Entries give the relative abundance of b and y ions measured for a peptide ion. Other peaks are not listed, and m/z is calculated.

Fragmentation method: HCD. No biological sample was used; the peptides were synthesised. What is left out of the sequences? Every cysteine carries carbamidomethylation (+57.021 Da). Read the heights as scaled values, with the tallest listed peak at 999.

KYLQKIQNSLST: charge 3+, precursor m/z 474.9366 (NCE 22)
120.0655 999 y1+
207.0975 451 y2+
292.1656 64 b2+
405.2496 97 b3+
508.7980 64 b8++
533.3082 161 b4+
552.3140 419 b9++
608.8561 741 b10++
652.3721 580 b11++
774.4872 32 b6+

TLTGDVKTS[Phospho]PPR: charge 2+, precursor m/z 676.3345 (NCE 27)
175.1190 120 y1+
215.1390 330 b2+
316.1867 100 b3+
369.2245 999 y3+
432.7206 40 y7++
518.7448 150 y9++
536.2228 40 y4+
569.2686 889 y10++
587.3035 70 b6+
625.8107 110 y11++
637.2705 130 y5+
765.3655 200 y6+
864.4339 150 y7+
979.4608 50 y8+
983.4445 110 b9+
1036.4823 210 y9+
1137.5300 320 y10+

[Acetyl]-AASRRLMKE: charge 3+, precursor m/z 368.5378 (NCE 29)
148.0604 380 y1+
185.0921 30 b2+
276.1554 50 y2+
292.6668 100 b5++
349.2088 100 b6++
407.1959 10 y3+
414.7291 270 b7++
428.2252 10 b4+
460.2607 50 y7++
478.7766 999 b8++
495.7793 420 y8++

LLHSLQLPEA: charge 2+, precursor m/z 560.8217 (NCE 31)
219.0975 60 y2+
227.1754 240 b2+
316.1503 999 y3+
364.2343 70 b3+
429.2344 160 y4+
451.2664 100 b4+
564.3504 100 b5+
692.4090 559 b6+
805.4930 460 b7+
1007.5520 50 y9+
1031.5884 40 b9+

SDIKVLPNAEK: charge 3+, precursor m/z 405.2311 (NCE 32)
147.1128 250 y1+
203.0663 210 b2+
276.1554 130 y2+
279.6477 320 y5++
316.1503 110 b3+
347.1925 270 y3+
444.2453 110 b4+
449.7715 80 y8++
461.2354 390 y4+
543.3137 639 b5+
558.2882 999 y5+
656.3978 200 b6+
671.3723 200 y6+
770.4407 210 y7+
898.5356 60 y8+

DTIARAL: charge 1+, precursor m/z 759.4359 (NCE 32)
217.0819 90 b2+
330.1660 190 b3+
401.2031 140 b4+
430.2773 50 y4+
557.3042 340 b5+
628.3413 120 b6+
644.4090 999 y6+

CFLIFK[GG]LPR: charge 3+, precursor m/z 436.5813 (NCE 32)
136.5895 30 y2++
175.1190 260 y1+
193.1315 20 y3++
272.1717 999 y2+
308.1064 559 b2+
314.2005 50 y4++
385.2558 749 y3+
387.7347 120 y5++
421.1904 889 b3+
534.2745 170 b4+
627.3937 350 y4+
681.3429 60 b5+
774.4621 270 y5+
887.5461 70 y6+

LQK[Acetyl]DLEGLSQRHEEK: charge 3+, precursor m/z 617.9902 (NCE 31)
147.1128 50 y1+
242.1499 150 b2+
276.1554 50 y2+
412.2554 40 b3+
457.2279 20 y7++
527.2824 10 b4+
542.2807 110 y9++
606.8020 100 y10++
663.3441 180 y11++
698.3580 10 y5+
720.8575 360 y12++
788.9075 30 b13++
805.9103 999 y13++
826.4166 30 y6+
853.4288 20 b14++
869.9396 120 y14++
913.4486 60 y7+
1083.5542 70 y9+
1212.5967 30 y10+

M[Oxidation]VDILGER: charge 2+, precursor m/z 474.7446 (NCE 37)
175.1190 390 y1+
247.1111 190 b2+
304.1616 40 y2+
361.1830 460 y3+
362.1380 230 b3+
474.2671 569 y4+
587.3511 649 y5+
702.3781 999 y6+
801.4465 160 y7+

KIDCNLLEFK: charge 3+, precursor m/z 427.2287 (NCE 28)
147.1128 310 y1+
242.1863 90 b2+
268.6576 40 y4++
294.1812 739 y2+
316.1471 50 b5++
325.1996 20 y5++
357.2133 210 b3+
372.6891 20 b6++
423.2238 529 y3+
517.2439 160 b4+
536.3079 999 y4+
631.2868 500 b5+
649.3920 100 y5+
744.3709 160 b6+
763.4349 20 y6+

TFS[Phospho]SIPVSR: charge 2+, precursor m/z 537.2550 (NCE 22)
175.1190 20 y1+
249.1234 330 b2+
262.1510 50 y2+
361.2194 20 y3+
416.1217 60 b3+
458.2722 999 y4+
486.7311 80 y8++
503.1537 30 b4+
571.3562 70 y5+
616.2378 80 b5+
658.3882 120 y6+
825.3866 569 y7+

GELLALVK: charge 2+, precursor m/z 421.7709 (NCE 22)
147.1128 100 y1+
187.0713 829 b2+
246.1812 90 y2+
272.1969 10 y5++
300.1554 280 b3+
328.7389 220 y6++
359.2653 90 y3+
393.2602 10 y7++
430.3024 390 y4+
484.2766 20 b5+
543.3865 589 y5+
597.3607 20 b6+
656.4705 999 y6+

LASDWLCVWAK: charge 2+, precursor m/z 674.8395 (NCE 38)
147.1128 310 y1+
185.1284 919 b2+
218.1499 430 y2+
387.1874 130 b4+
404.2292 999 y3+
503.2976 360 y4+
573.2667 100 b5+
663.3283 769 y5+
776.4124 549 y6+
962.4917 230 y7+
1077.5186 80 y8+
1164.5507 210 y9+
1235.5878 80 y10+

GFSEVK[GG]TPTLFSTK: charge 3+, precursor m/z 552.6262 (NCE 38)
147.1128 270 y1+
205.0972 360 b2+
248.1605 190 y2+
292.1292 70 b3+
335.1925 370 y3+
397.2263 180 y7++
421.1718 100 b4+
482.2609 529 y4+
595.3450 310 y5+
696.3926 370 y6+
793.4454 999 y7+
894.4931 320 y8+
1136.6310 110 y9+